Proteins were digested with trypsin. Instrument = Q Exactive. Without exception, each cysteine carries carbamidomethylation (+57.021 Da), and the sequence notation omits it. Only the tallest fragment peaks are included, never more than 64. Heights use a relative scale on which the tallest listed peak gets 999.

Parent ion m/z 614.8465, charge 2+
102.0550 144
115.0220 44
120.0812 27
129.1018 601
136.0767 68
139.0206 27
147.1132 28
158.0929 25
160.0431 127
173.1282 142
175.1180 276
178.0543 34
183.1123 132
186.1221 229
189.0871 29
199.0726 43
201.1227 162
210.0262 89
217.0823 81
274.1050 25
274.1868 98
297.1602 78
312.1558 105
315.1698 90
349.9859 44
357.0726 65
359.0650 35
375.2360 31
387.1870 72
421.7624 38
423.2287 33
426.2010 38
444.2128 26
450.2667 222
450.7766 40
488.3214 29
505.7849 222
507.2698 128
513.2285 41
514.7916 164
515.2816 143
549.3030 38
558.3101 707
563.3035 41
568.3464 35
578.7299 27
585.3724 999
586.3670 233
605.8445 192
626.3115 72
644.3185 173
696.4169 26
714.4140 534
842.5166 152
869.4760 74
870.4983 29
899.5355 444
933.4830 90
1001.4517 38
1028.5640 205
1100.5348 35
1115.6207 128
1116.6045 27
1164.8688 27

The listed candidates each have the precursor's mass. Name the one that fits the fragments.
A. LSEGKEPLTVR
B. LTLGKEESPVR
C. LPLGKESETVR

It is A, LSEGKEPLTVR. How many b and y ions does each candidate match? 18 for A, 4 for B and 5 for C.

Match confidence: high
Identified fragments: 175.1180: y(1), 274.1868: y(2), 375.2360: y(3), 488.3214: y(4), 585.3724: y(5), 714.4140: y(6), 842.5166: y(7), 421.7624: y(7)++, 899.5355: y(8), 450.2667: y(8)++, 1028.5640: y(9), 514.7916: y(9)++, 1115.6207: y(10), 558.3101: y(10)++, 201.1227: b(2), 387.1870: b(4), 515.2816: b(5), 644.3185: b(6), 158.0929: y(1)-NH3, 568.3464: y(5)-NH3, 696.4169: y(6)-H2O, 505.7849: y(9)-H2O++, 549.3030: y(10)-H2O++, 183.1123: b(2)-H2O, 312.1558: b(3)-H2O, 626.3115: b(6)-H2O, 173.1282: a(2), 605.8445: precursor-H2O++, 186.1221: internal GK, 189.0871: internal SE-CO, 199.0726: internal SE-H2O, 217.0823: internal SE, 274.1050: internal SEG, 102.0550: imm E